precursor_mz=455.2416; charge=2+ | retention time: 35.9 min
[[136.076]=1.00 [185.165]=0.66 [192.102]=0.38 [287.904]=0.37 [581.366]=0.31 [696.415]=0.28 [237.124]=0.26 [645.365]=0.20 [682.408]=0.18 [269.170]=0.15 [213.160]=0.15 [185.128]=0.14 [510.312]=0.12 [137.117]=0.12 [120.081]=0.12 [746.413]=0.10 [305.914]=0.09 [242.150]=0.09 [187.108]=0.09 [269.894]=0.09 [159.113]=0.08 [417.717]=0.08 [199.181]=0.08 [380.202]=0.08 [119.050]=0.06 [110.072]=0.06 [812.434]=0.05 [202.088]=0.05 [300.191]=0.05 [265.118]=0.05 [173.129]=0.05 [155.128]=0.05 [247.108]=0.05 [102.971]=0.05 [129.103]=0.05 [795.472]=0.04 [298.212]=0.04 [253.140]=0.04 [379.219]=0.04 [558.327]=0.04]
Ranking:
* YTSLM(+15.99)LR(+10.01) - fairly high, 85%
* something unlisted - very low, 15%
Mods: oxidation on M5 and a heavy SILAC label on R7
Bonds covered: 5 of 6
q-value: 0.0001
Precursor neutral mass: 908.469 Da
Residues the ladder does not order: L4-M5
What each peak is: 136.076 -> Imm-Y, 185.128 -> y1, 237.124 -> a2, 247.108 -> b2-H2O, 265.118 -> b2, 298.212 -> y2, 558.327 -> y4, 581.366 -> y5-CH4SO, 645.365 -> y5, 746.413 -> y6

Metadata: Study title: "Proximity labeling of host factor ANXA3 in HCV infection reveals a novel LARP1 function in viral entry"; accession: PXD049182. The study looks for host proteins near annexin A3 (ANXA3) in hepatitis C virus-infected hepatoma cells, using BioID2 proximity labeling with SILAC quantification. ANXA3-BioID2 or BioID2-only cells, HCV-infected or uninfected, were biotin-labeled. Experimental condition: organism: Homo sapiens; hepatitis C virus; strain: Huh7.5; material: cell lysate streptavidin pull-down; extract: biotinylated proteins, streptavidin enrichment, in-gel trypsin digest. Proteolytic enzyme: trypsin. Acquisition: HCD on Q Exactive.